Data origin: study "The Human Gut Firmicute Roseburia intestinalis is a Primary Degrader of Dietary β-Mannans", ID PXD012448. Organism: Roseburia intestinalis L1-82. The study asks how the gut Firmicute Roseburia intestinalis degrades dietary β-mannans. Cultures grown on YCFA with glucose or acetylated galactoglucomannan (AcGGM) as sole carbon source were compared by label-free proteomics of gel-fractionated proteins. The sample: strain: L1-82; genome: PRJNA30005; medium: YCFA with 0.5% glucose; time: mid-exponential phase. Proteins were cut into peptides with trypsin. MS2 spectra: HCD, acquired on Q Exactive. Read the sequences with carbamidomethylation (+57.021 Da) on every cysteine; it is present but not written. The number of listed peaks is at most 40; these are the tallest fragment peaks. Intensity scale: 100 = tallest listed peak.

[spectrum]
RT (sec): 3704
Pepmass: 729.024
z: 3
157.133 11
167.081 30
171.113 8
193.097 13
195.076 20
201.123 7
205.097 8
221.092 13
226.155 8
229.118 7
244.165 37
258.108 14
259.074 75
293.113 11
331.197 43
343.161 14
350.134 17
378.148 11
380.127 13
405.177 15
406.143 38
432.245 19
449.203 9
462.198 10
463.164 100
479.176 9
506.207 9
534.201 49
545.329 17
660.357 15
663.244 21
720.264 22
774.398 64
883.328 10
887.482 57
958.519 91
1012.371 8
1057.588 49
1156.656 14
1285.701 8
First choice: QM(ox)FGAEGYEVVAINDLTSPK (confidence 99%)
Modified residues: oxidation on M2
Intensity explained: 89%
Cleavages seen: 11 of 19
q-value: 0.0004
Observed mass: 2184.050 Da
Stretches of unproven order: Q1-Y8, P19-K20
Annotated peaks:
244.17 y2
331.20 y3
432.25 y4
545.33 y5
660.36 y6
774.40 y7
887.48 y8
958.52 y9
1057.59 y10
1156.66 y11
1285.70 y12
226.16 y2-H2O
259.07 b2-NH3
406.14 b3-NH3
463.16 b4-NH3
534.20 b5-NH3
663.24 b6-NH3
720.26 b7-NH3
883.33 b8-NH3
1012.37 b9-NH3
171.11 int. VA
193.10 int. GY-CO
201.12 int. EV-CO
205.10 int. FG
221.09 int. GY
229.12 int. EV
258.11 int. GAE
293.11 int. YE
343.16 int. IND
350.13 int. EGY
405.18 int. FGAE
449.20 int. GYEV
479.18 int. EGYE